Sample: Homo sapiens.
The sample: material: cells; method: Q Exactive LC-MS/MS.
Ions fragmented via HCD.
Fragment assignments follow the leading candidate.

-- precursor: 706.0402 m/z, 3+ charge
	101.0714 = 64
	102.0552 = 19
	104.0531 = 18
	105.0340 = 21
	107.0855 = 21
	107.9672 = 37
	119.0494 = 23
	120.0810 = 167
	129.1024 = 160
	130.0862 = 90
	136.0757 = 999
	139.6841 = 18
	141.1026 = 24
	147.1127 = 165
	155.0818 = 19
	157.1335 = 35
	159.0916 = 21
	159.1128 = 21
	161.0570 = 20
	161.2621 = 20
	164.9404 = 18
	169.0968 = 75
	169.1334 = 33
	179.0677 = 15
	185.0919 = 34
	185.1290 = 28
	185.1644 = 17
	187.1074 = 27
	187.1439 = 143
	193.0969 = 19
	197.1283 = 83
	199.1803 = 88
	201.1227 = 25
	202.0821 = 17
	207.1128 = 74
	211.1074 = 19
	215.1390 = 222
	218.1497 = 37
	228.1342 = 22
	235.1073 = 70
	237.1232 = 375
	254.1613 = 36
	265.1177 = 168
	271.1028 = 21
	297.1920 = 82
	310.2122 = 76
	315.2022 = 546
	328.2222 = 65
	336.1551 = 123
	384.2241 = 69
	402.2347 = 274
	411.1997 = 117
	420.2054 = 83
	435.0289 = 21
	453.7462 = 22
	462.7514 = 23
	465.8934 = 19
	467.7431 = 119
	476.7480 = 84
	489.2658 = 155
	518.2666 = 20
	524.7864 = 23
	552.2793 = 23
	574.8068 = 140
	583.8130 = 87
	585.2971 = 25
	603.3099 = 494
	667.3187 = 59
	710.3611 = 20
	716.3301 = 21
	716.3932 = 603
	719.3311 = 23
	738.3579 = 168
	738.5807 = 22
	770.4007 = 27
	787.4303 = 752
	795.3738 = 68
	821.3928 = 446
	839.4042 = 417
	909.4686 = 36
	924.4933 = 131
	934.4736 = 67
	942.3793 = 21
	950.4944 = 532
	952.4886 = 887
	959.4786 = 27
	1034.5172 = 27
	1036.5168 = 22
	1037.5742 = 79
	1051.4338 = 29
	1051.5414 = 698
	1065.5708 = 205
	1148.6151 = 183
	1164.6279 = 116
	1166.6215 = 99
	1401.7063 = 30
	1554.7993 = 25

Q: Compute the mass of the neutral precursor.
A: Applying (m/z − 1.00728) × 3 yields 2115.099 Da.

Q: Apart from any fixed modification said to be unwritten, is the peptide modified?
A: Modifications to report: none.

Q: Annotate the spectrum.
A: 129.1024 y1-H2O, 130.0862 y1-NH3, 136.0757 Y immonium, 141.1026 int PA-CO, 147.1127 y1, 157.1335 int AI-CO, 169.0968 int PA, 185.0919 int SP, 185.1290 int AI, 187.1439 int TL-CO, 197.1283 int TL-H2O, 201.1227 y2-NH3, 202.0821 int NS, 207.1128 int YA-CO, 215.1390 int TL, 218.1497 y2, 228.1342 int IN, 235.1073 int YA, 237.1232 int TY-CO, 254.1613 b2, 265.1177 int TY, 297.1920 y3-H2O, 310.2122 int TLI-H2O, 315.2022 y3, 328.2222 int TLI, 336.1551 int YAT, 384.2241 y4-H2O, 402.2347 y4, 411.1997 b7-H2O 2+, 420.2054 b7 2+, 467.7431 b8-H2O 2+, 476.7480 b8 2+, 489.2658 y5, 574.8068 b10-H2O 2+, 583.8130 b10 2+, 585.2971 y6-H2O, 603.3099 y6, 667.3187 b5, 710.3611 a6, 716.3932 y7, 738.3579 b6, 770.4007 y8-NH3, 787.4303 y8, 821.3928 b7-H2O, 839.4042 b7, 924.4933 a8, 934.4736 b8-H2O, 950.4944 y9, 952.4886 b8, 1034.5172 y10-NH3, 1037.5742 a9, 1051.5414 y10, 1065.5708 b9, 1148.6151 b10-H2O, 1164.6279 y11, 1166.6215 b10

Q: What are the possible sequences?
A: {"PRYSYATLITYAINSSPAK": "99%"}

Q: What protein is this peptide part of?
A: Forkhead box protein J2 (FOXJ2, Q9P0K8), residues 67 to 85.